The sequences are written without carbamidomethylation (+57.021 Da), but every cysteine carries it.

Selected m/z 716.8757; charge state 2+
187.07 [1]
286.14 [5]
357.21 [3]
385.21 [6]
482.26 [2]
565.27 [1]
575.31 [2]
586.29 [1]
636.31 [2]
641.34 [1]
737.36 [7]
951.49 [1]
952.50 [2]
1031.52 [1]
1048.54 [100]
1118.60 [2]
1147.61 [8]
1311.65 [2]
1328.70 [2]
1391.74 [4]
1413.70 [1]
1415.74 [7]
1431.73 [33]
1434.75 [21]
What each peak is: 565.27: y4; 636.31: y5; 737.36: y6; 951.49: y7; 1048.54: y8; 1147.61: y9; 187.07: b2; 286.14: b3; 385.21: b4; 482.26: b5; 1031.52: y8-NH3
Matches: {"ADVVPK[hydroxyisobutyryl]TAENFR": "very likely, 90%"}
PTMs: hydroxyisobutyrylation on K6; Calculated monoisotopic mass: 1431.7358 Da; Matched intensity: 62%; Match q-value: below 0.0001; Residues the ladder does not order: A1-D2, E9-R12

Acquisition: In terms of species, the sample is from Mus musculus. Experimental condition: material: kidney. Proteolysis: trypsin. Note that the instrument was timsTOF Pro. The peak lists were processed by MaxQuant, which moves fragments of known charge to their 1+ m/z.